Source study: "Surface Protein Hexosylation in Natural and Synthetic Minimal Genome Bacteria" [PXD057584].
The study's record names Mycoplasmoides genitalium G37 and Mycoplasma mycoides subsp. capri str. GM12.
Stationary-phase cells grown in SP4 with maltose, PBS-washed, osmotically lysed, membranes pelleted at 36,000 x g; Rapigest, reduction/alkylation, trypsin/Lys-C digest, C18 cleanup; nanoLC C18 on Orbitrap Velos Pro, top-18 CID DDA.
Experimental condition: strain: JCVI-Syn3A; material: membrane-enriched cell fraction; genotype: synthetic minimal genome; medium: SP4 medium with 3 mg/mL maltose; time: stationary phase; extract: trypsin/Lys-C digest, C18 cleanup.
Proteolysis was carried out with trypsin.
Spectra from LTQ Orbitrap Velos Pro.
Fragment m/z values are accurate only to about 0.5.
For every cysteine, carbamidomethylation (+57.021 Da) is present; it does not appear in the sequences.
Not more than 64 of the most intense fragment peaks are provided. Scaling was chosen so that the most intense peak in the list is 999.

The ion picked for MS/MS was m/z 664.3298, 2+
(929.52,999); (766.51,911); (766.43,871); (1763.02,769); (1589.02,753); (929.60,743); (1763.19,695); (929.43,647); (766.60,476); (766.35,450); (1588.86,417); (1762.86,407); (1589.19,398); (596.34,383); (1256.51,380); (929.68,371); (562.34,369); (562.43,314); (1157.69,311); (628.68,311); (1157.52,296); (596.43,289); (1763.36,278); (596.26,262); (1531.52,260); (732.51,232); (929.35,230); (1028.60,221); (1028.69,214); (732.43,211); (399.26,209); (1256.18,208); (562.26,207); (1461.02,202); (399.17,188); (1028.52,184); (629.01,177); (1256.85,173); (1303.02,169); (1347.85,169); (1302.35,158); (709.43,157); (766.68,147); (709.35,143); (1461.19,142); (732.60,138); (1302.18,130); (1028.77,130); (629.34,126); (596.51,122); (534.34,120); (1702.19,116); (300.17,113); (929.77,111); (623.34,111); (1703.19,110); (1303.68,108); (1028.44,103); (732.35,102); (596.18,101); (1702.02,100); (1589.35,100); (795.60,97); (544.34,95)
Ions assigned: 596.34 y5, 709.43 y6 +I, 766.51 y7 +G, 929.52 y8 +Y, 1028.60 y9 +V, 1157.69 y10 +E, 300.17 b3 +GIE, 399.26 b4 +V, 562.34 b5 +Y, 732.51 b7 +GI, 544.34 b5-18, 534.34 a5
Peptide: GIEVYGINDGYK, probable, 90%
Modifications: none
Calculated mass: 1326.6456 Da
Mass error: -0.4 ppm
Explained intensity: 23%
Cleavages seen: 6 of 11
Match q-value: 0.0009
Observed mass: 1326.645 Da
Stretches of unproven order: G1-I2, N8-K12